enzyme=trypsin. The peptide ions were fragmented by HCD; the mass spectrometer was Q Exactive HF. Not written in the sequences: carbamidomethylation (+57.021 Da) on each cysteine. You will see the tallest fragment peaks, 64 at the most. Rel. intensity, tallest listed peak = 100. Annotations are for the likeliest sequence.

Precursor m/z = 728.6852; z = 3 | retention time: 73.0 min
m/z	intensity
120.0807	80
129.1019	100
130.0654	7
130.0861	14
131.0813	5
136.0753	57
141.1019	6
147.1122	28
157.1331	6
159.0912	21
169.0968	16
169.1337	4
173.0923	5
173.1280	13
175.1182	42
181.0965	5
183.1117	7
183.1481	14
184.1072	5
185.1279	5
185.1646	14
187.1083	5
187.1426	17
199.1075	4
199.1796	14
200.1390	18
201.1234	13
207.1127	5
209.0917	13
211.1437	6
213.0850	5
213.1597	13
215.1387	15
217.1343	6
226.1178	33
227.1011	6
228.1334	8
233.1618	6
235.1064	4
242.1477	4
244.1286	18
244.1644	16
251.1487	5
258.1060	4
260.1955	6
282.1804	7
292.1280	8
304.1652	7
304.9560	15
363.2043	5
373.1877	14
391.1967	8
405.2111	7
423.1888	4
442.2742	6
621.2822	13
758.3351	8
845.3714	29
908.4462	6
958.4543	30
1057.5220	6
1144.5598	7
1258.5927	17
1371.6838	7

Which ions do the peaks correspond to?
immonium F	120.0807
y1+	175.1182
b2-H2O+	226.1178
b2-NH3+	227.1011
b2+	244.1286
a3+	363.2043
b3-H2O+	373.1877
b3+	391.1967
y3+	405.2111
y7++	423.1888
y5+	621.2822
y6+	758.3351
y7+	845.3714
b8-H2O+	908.4462
y8+	958.4543
y9+	1057.5220
y10+	1144.5598
y11+	1258.5927
y12+	1371.6838

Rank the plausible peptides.
DKFSSTFINSVISHTDTER - 0.99

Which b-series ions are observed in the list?
b2 and b3.

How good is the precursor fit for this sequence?
The calculated value is m/z 728.6904, and the resulting error is -7.2 ppm.